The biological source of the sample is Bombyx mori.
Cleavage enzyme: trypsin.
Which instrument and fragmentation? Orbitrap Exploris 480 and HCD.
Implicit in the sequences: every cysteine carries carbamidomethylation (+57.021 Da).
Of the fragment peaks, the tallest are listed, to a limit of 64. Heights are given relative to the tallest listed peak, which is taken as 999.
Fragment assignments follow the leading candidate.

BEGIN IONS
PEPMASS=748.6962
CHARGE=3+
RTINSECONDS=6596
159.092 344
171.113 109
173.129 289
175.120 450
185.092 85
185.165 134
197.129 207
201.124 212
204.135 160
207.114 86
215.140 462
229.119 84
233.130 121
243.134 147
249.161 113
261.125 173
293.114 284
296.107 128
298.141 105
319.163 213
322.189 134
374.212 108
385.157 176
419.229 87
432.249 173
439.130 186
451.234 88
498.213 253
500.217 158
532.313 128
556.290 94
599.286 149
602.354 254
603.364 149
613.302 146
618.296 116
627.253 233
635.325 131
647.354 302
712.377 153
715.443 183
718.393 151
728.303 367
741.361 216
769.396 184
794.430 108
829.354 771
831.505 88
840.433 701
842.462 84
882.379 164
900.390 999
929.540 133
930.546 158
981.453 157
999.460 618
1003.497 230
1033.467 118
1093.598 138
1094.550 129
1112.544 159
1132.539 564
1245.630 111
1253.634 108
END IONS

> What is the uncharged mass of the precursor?
2243.067 Da, found by subtracting 1.00728 from the m/z and multiplying the difference by 3.

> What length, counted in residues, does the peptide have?
20 residues long.

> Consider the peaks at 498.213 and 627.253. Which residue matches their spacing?
Taking the difference yields 129.040, in agreement with glutamate (E), residue mass 129.043.

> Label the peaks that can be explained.
  175.120 y1 +R
  498.213 y3 +YC
  627.253 y4 +E
  728.303 y5 +T
  829.354 y6 +T
  900.390 y7 +A
  999.460 y8 +V
  1112.544 y9 +I
  197.129 b2 +VP
  599.286 b6
  712.377 b7 +L
  769.396 b8 +G
  840.433 b9 +A
  1003.497 b10 +Y
  1132.539 b11 +E
  1245.630 b12 +I
  882.379 y7-H2O
  981.453 y8-H2O
  171.113 int LG
  215.140 int EI-CO
  243.134 int EI
  293.114 int YE
  298.141 int PAE
  500.217 int PAEMA
  613.302 int PAEMAL

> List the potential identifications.
VPAEMALGAYEIVATTEYCR - 0.99

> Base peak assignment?
m/z 900.390 is due to y7, that is, the last 7 residues (ATTEYCR), charge 1+.